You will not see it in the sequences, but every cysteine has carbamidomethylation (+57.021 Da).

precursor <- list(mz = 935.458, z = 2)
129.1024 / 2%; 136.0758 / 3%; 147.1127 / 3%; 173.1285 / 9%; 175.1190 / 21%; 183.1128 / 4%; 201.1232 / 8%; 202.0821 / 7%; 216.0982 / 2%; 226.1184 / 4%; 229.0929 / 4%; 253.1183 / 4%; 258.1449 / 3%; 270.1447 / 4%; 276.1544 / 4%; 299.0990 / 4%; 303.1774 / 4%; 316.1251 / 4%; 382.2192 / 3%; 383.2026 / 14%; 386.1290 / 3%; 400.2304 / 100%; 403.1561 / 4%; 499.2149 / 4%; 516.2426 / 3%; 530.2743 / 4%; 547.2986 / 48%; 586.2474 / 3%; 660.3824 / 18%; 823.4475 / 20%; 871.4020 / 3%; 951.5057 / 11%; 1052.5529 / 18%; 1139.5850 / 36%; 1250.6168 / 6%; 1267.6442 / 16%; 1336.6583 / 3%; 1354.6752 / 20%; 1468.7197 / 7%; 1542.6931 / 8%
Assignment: LSSNNSQSTQYLFPQR - 0.99
Elemental formula: C80H124N24O28
Theoretical neutral mass: 1868.9017 Da
Cleavages seen: 13 of 15
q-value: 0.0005
Neutral mass: 1868.901 Da
Ion assignments:
175.12 → y1 +R
303.18 → y2 +Q
400.23 → y3 +P
547.30 → y4 +F
660.38 → y5 +L
823.45 → y6 +Y
951.51 → y7 +Q
1052.55 → y8 +T
1139.59 → y9 +S
1267.64 → y10 +Q
1354.68 → y11 +S
1468.72 → y12 +N
201.12 → b2 +LS
516.24 → b5 +SNN
382.22 → y3-H2O
383.20 → y3-NH3
530.27 → y4-NH3
1250.62 → y10-NH3
1336.66 → y11-H2O
183.11 → b2-H2O
270.14 → b3-H2O
499.21 → b5-NH3
586.25 → b6-NH3
173.13 → a2
202.08 → int(SN)
216.10 → int(SQ)
226.12 → int(PQ)
229.09 → int(NN)
316.13 → int(SNN)
403.16 → int(SSNN)
136.08 → imm. Y

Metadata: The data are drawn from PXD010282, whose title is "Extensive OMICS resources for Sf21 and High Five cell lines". Organisms in this study: Spodoptera frugiperda and Trichoplusia ni. Sample conditions: strain: Sf21; material: cells; extract: tryptic peptides, high pH reversed-phase prefractionated; method: MaxQuant Andromeda peak list, HCD FTMS. Protease used: trypsin. Note that fragments of known charge are reported as if singly charged.